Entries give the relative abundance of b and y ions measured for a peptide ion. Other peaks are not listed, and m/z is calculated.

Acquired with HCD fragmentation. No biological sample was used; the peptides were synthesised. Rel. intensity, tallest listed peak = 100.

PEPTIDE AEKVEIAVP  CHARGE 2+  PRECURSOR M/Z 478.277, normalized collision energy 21
116.071, Intensität 89 <y(1)>;
215.139, Intensität 5 <y(2)>;
371.211, Intensität 8 <b(7)^2>;
420.745, Intensität 10 <b(8)^2>;
670.377, Intensität 6 <b(6)>;
741.414, Intensität 37 <b(7)>;
840.483, Intensität 100 <b(8)>

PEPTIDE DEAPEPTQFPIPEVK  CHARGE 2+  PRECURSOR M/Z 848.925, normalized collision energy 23
147.113, Intensität 2 <y(1)>;
245.077, Intensität 10 <b(2)>;
246.181, Intensität 3 <y(2)>;
316.114, Intensität 9 <b(3)>;
375.224, Intensität 1 <y(3)>;
413.167, Intensität 2 <b(4)>;
472.277, Intensität 27 <y(4)>;
542.209, Intensität 9 <b(5)>;
578.324, Intensität 10 <y(10)^2>;
585.361, Intensität 1 <y(5)>;
639.262, Intensität 1 <b(6)>;
642.845, Intensität 1 <y(11)^2>;
682.413, Intensität 11 <y(6)>;
691.372, Intensität 100 <y(12)^2>;
726.890, Intensität 25 <y(13)^2>;
740.310, Intensität 1 <b(7)>;
791.412, Intensität 1 <y(14)^2>;
829.482, Intensität 7 <y(7)>;
868.368, Intensität 4 <b(8)>;
957.540, Intensität 2 <y(8)>;
1015.437, Intensität 6 <b(9)>;
1058.588, Intensität 1 <y(9)>;
1112.490, Intensität 1 <b(10)>;
1155.641, Intensität 22 <y(10)>;
1225.573, Intensität 9 <b(11)>;
1284.683, Intensität 2 <y(11)>;
1322.626, Intensität 1 <b(12)>;
1381.736, Intensität 9 <y(12)>;
1451.669, Intensität 1 <b(13)>;
1550.737, Intensität 1 <b(14)>

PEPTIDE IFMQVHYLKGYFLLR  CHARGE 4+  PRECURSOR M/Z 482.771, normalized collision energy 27
175.119, Intensität 3 <y(1)>;
261.160, Intensität 11 <b(2)>;
288.203, Intensität 2 <y(2)>;
401.287, Intensität 6 <y(3)>;
437.252, Intensität 3 <y(10)^3>;
448.771, Intensität 6 <y(7)^2>;
470.275, Intensität 2 <y(11)^3>;
505.313, Intensität 2 <y(8)^2>;
512.961, Intensität 6 <y(12)^3>;
548.355, Intensität 10 <y(4)>;
556.641, Intensität 95 <y(13)^3>;
586.845, Intensität 10 <y(9)^2>;
605.664, Intensität 100 <y(14)^3>;
655.374, Intensität 32 <y(10)^2>;
704.909, Intensität 29 <y(11)^2>;
711.419, Intensität 3 <y(5)>;
768.440, Intensität 26 <y(6)>;
768.938, Intensität 44 <y(12)^2>;
834.458, Intensität 21 <y(13)^2>;
896.535, Intensität 7 <y(7)>;
919.449, Intensität 6 <b(7)>;
1009.619, Intensität 6 <y(8)>;
1172.683, Intensität 6 <y(9)>

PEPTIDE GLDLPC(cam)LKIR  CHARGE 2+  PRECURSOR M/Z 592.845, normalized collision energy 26
171.113, Intensität 6 <b(2)>;
175.119, Intensität 5 <y(1)>;
286.140, Intensität 52 <b(3)>;
288.203, Intensität 2 <y(2)>;
393.736, Intensität 31 <y(6)^2>;
399.224, Intensität 8 <b(4)>;
416.298, Intensität 2 <y(3)>;
450.278, Intensität 35 <y(7)^2>;
507.792, Intensität 18 <y(8)^2>;
689.413, Intensität 7 <y(5)>;
786.465, Intensität 100 <y(6)>;
899.549, Intensität 6 <y(7)>;
1010.570, Intensität 1 <b(9)>;
1014.576, Intensität 13 <y(8)>

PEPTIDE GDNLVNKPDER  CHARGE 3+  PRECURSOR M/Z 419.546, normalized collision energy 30
173.056, Intensität 18 <b(2)>;
175.119, Intensität 12 <y(1)>;
258.624, Intensität 7 <y(4)^2>;
287.099, Intensität 15 <b(3)>;
304.162, Intensität 88 <y(2)>;
322.672, Intensität 12 <y(5)^2>;
379.693, Intensität 37 <y(6)^2>;
419.188, Intensität 13 <y(3)>;
429.227, Intensität 30 <y(7)^2>;
485.769, Intensität 14 <y(8)^2>;
516.241, Intensität 100 <y(4)>;
542.791, Intensität 9 <y(9)^2>;
644.336, Intensität 16 <y(5)>;
758.379, Intensität 32 <y(6)>;
857.448, Intensität 12 <y(7)>

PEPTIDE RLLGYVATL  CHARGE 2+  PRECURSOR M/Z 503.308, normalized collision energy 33
132.102, Intensität 25 <y(1)>;
233.150, Intensität 50 <y(2)>;
270.192, Intensität 2 <b(2)>;
302.184, Intensität 2 <b(5)^2>;
304.187, Intensität 2 <y(3)>;
351.719, Intensität 3 <b(6)^2>;
383.277, Intensität 2 <b(3)>;
387.237, Intensität 1 <b(7)^2>;
437.761, Intensität 4 <b(8)^2>;
440.298, Intensität 10 <b(4)>;
603.361, Intensität 74 <b(5)>;
702.430, Intensität 95 <b(6)>;
773.467, Intensität 100 <b(7)>;
874.515, Intensität 25 <b(8)>

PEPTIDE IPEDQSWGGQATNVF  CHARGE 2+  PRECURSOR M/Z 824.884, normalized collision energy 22
166.086, Intensität 29 <y(1)>;
265.155, Intensität 81 <y(2)>;
583.272, Intensität 25 <b(5)>;
670.304, Intensität 78 <b(6)>;
793.384, Intensität 33 <y(8)>;
856.384, Intensität 68 <b(7)>;
913.405, Intensität 24 <b(8)>;
1098.485, Intensität 100 <b(10)>;
1169.522, Intensität 74 <b(11)>;
1384.613, Intensität 99 <b(13)>

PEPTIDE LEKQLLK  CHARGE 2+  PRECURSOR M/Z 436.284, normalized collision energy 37
147.113, Intensität 100 <y(1)>;
243.134, Intensität 25 <b(2)>;
260.197, Intensität 50 <y(2)>;
315.221, Intensität 6 <y(5)^2>;
371.229, Intensität 26 <b(3)>;
373.281, Intensität 50 <y(3)>;
379.742, Intensität 3 <y(6)^2>;
499.287, Intensität 57 <b(4)>;
501.340, Intensität 34 <y(4)>;
612.372, Intensität 27 <b(5)>;
629.434, Intensität 60 <y(5)>;
725.456, Intensität 3 <b(6)>;
758.477, Intensität 37 <y(6)>

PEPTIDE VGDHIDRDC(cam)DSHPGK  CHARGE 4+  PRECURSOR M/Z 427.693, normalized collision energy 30
147.113, Intensität 33 <y(1)>;
151.097, Intensität 14 <y(3)^2>;
157.097, Intensität 7 <b(2)>;
204.134, Intensität 29 <y(2)>;
263.143, Intensität 21 <y(5)^2>;
301.187, Intensität 100 <y(3)>;
479.549, Intensität 36 <y(12)^3>;
517.892, Intensität 8 <y(13)^3>;
525.278, Intensität 8 <y(5)>;
536.899, Intensität 63 <y(14)^3>;
592.243, Intensität 27 <b(10)^2>;
593.749, Intensität 11 <y(10)^2>;
635.759, Intensität 19 <b(11)^2>;
650.291, Intensität 26 <y(11)^2>

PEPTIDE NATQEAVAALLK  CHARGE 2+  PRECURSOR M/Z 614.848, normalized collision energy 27
147.113, Intensität 13 <y(1)>;
186.087, Intensität 72 <b(2)>;
260.197, Intensität 17 <y(2)>;
287.135, Intensität 26 <b(3)>;
373.281, Intensität 13 <y(3)>;
415.194, Intensität 6 <b(4)>;
444.318, Intensität 17 <y(4)>;
471.785, Intensität 11 <y(9)^2>;
515.355, Intensität 38 <y(5)>;
522.308, Intensität 43 <y(10)^2>;
544.236, Intensität 10 <b(5)>;
557.827, Intensität 3 <y(11)^2>;
614.424, Intensität 35 <y(6)>;
615.273, Intensität 2 <b(6)>;
685.461, Intensität 65 <y(7)>;
714.342, Intensität 3 <b(7)>;
785.379, Intensität 3 <b(8)>;
814.503, Intensität 100 <y(8)>;
856.416, Intensität 3 <b(9)>;
942.562, Intensität 81 <y(9)>;
969.500, Intensität 2 <b(10)>;
1043.609, Intensität 77 <y(10)>;
1082.584, Intensität 1 <b(11)>;
1114.647, Intensität 2 <y(11)>

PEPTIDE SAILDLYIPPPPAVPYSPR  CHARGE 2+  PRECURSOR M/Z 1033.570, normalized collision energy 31
159.076, Intensität 1 <b(2)>;
175.119, Intensität 1 <y(1)>;
272.160, Intensität 5 <b(3)>;
359.204, Intensität 1 <y(3)>;
385.245, Intensität 3 <b(4)>;
492.269, Intensität 4 <y(9)^2>;
500.271, Intensität 10 <b(5)>;
522.267, Intensität 1 <y(4)>;
540.795, Intensität 3 <y(10)^2>;
589.322, Intensität 7 <y(11)^2>;
613.356, Intensität 8 <b(6)>;
619.320, Intensität 8 <y(5)>;
718.388, Intensität 1 <y(6)>;
776.419, Intensität 10 <b(7)>;
789.425, Intensität 1 <y(7)>;
886.478, Intensität 1 <y(8)>;
889.503, Intensität 2 <b(8)>;
983.531, Intensität 4 <y(9)>;
1080.584, Intensität 6 <y(10)>;
1177.636, Intensität 100 <y(11)>;
1290.720, Intensität 7 <y(12)>;
1453.784, Intensität 3 <y(13)>;
1566.868, Intensität 1 <y(14)>;
1681.895, Intensität 1 <y(15)>

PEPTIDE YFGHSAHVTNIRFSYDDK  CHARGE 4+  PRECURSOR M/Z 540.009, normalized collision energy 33
147.113, Intensität 39 <y(1)>;
262.140, Intensität 100 <y(2)>;
311.139, Intensität 10 <b(2)>;
368.160, Intensität 2 <b(3)>;
377.167, Intensität 5 <y(3)>;
400.677, Intensität 12 <b(7)^2>;
450.212, Intensität 1 <b(8)^2>;
498.916, Intensität 6 <y(12)^3>;
500.735, Intensität 1 <b(9)^2>;
505.219, Intensität 1 <b(4)>;
522.261, Intensität 4 <y(8)^2>;
539.936, Intensität 1 <b(14)^3>;
551.606, Intensität 4 <y(14)^3>;
579.283, Intensität 6 <y(9)^2>;
597.292, Intensität 24 <y(15)^3>;
616.299, Intensität 45 <y(16)^3>;
629.807, Intensität 25 <y(10)^2>;
632.632, Intensität 3 <b(16)^3>;
663.289, Intensität 4 <b(6)>;
665.322, Intensität 34 <y(17)^3>;
679.341, Intensität 22 <y(11)^2>;
747.870, Intensität 20 <y(12)^2>;
765.884, Intensität 3 <b(13)^2>;
774.330, Intensität 5 <y(6)>;
783.389, Intensität 18 <y(13)^2>;
800.347, Intensität 6 <b(7)>;
809.400, Intensität 4 <b(14)^2>;
826.905, Intensität 40 <y(14)^2>;
930.432, Intensität 3 <y(7)>;
997.479, Intensität 21 <y(17)^2>;
1157.559, Intensität 3 <y(9)>;
1258.606, Intensität 13 <y(10)>;
1357.675, Intensität 5 <y(11)>

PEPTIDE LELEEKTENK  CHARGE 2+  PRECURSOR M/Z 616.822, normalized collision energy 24
147.113, Intensität 7 <y(1)>;
243.134, Intensität 66 <b(2)>;
261.156, Intensität 30 <y(2)>;
356.218, Intensität 12 <b(3)>;
485.261, Intensität 6 <b(4)>;
491.246, Intensität 15 <y(4)>;
495.759, Intensität 100 <y(8)^2>;
560.280, Intensität 22 <y(9)^2>;
614.303, Intensität 4 <b(5)>;
619.341, Intensität 11 <y(5)>;
748.384, Intensität 24 <y(6)>;
877.426, Intensität 32 <y(7)>;
972.488, Intensität 30 <b(8)>;
990.510, Intensität 60 <y(8)>;
1086.531, Intensität 11 <b(9)>

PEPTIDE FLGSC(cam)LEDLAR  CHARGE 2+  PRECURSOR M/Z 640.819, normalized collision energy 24
175.119, Intensität 3 <y(1)>;
246.156, Intensität 4 <y(2)>;
261.160, Intensität 40 <b(2)>;
318.181, Intensität 9 <b(3)>;
359.240, Intensität 5 <y(3)>;
405.213, Intensität 5 <b(4)>;
438.716, Intensität 4 <y(7)^2>;
474.267, Intensität 8 <y(4)>;
482.232, Intensität 2 <y(8)^2>;
510.743, Intensität 8 <y(9)^2>;
565.244, Intensität 3 <b(5)>;
567.285, Intensität 19 <y(10)^2>;
603.310, Intensität 15 <y(5)>;
678.328, Intensität 2 <b(6)>;
716.394, Intensität 14 <y(6)>;
807.371, Intensität 2 <b(7)>;
876.424, Intensität 17 <y(7)>;
922.398, Intensität 1 <b(8)>;
963.456, Intensität 12 <y(8)>;
1020.478, Intensität 100 <y(9)>;
1035.482, Intensität 1 <b(9)>;
1106.519, Intensität 1 <b(10)>;
1133.562, Intensität 2 <y(10)>